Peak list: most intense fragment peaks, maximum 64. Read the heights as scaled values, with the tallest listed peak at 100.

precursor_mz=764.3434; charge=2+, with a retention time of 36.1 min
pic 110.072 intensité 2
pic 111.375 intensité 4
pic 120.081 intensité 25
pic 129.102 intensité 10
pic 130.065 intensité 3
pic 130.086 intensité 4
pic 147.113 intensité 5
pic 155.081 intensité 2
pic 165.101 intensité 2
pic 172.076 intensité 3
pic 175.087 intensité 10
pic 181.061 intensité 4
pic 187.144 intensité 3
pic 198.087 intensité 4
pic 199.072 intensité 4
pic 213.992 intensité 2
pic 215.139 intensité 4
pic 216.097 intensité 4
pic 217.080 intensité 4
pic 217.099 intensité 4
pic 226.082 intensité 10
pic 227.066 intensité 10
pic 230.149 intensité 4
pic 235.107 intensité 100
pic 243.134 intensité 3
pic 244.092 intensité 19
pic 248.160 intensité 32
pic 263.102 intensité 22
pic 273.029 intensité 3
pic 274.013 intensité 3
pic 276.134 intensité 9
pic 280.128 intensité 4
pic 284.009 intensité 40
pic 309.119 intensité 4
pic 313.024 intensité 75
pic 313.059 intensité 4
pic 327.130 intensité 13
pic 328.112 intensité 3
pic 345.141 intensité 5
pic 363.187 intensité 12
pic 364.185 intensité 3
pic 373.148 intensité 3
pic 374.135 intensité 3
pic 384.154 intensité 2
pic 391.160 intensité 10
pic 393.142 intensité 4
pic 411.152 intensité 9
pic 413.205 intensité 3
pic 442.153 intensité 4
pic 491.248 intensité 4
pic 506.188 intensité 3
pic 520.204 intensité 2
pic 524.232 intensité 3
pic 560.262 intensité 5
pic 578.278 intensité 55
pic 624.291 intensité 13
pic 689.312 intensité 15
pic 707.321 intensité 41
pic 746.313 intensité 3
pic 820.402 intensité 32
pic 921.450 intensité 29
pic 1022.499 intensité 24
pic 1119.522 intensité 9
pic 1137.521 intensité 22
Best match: DFQDTTLESQDTK
Assignment confidence: near certain
Close rivals: none
Calculated mass: 1526.6736 Da
Precursor error: -0.9 ppm
Matched intensity: 71%
Backbone bonds with an ion: 11 of 12
Protein's organism: Homo sapiens
Neutral mass: 1526.672 Da
Ion assignments:
pic 110.072 intensité 2 (unassigned)
pic 111.375 intensité 4 (unassigned)
pic 120.081 intensité 25 (immonium F)
pic 129.102 intensité 10 (y_1-18)
pic 130.065 intensité 3 (unassigned)
pic 130.086 intensité 4 (y_1-17)
pic 147.113 intensité 5 (y_1)
pic 155.081 intensité 2 (unassigned)
pic 165.101 intensité 2 (unassigned)
pic 172.076 intensité 3 (unassigned)
pic 175.087 intensité 10 (unassigned)
pic 181.061 intensité 4 (unassigned)
pic 187.144 intensité 3 (int(TL-28))
pic 198.087 intensité 4 (int(SQ-18))
pic 199.072 intensité 4 (int(DT-18))
pic 213.992 intensité 2 (unassigned)
pic 215.139 intensité 4 (int(TL))
pic 216.097 intensité 4 (int(SQ))
pic 217.080 intensité 4 (int(DT))
pic 217.099 intensité 4 (unassigned)
pic 226.082 intensité 10 (unassigned)
pic 227.066 intensité 10 (unassigned)
pic 230.149 intensité 4 (y_2-18)
pic 235.107 intensité 100 (a_2)
pic 243.134 intensité 3 (int(LE))
pic 244.092 intensité 19 (int(QD))
pic 248.160 intensité 32 (y_2)
pic 263.102 intensité 22 (b_2)
pic 273.029 intensité 3 (unassigned)
pic 274.013 intensité 3 (unassigned)
pic 276.134 intensité 9 (int(FQ))
pic 280.128 intensité 4 (unassigned)
pic 284.009 intensité 40 (unassigned)
pic 309.119 intensité 4 (unassigned)
pic 313.024 intensité 75 (unassigned)
pic 313.059 intensité 4 (unassigned)
pic 327.130 intensité 13 (int(QDT-18))
pic 328.112 intensité 3 (unassigned)
pic 345.141 intensité 5 (int(QDT))
pic 363.187 intensité 12 (y_3)
pic 364.185 intensité 3 (unassigned)
pic 373.148 intensité 3 (b_3-18)
pic 374.135 intensité 3 (b_3-17)
pic 384.154 intensité 2 (unassigned)
pic 391.160 intensité 10 (b_3)
pic 393.142 intensité 4 (unassigned)
pic 411.152 intensité 9 (unassigned)
pic 413.205 intensité 3 (unassigned)
pic 442.153 intensité 4 (unassigned)
pic 491.248 intensité 4 (y_4)
pic 506.188 intensité 3 (b_4)
pic 520.204 intensité 2 (unassigned)
pic 524.232 intensité 3 (unassigned)
pic 560.262 intensité 5 (y_5-18)
pic 578.278 intensité 55 (y_5)
pic 624.291 intensité 13 (y_11-18^2+)
pic 689.312 intensité 15 (y_6-18)
pic 707.321 intensité 41 (y_6)
pic 746.313 intensité 3 (unassigned)
pic 820.402 intensité 32 (y_7)
pic 921.450 intensité 29 (y_8)
pic 1022.499 intensité 24 (y_9)
pic 1119.522 intensité 9 (y_10-18)
pic 1137.521 intensité 22 (y_10)

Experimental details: Sample: Homo sapiens. Fragmentation by HCD.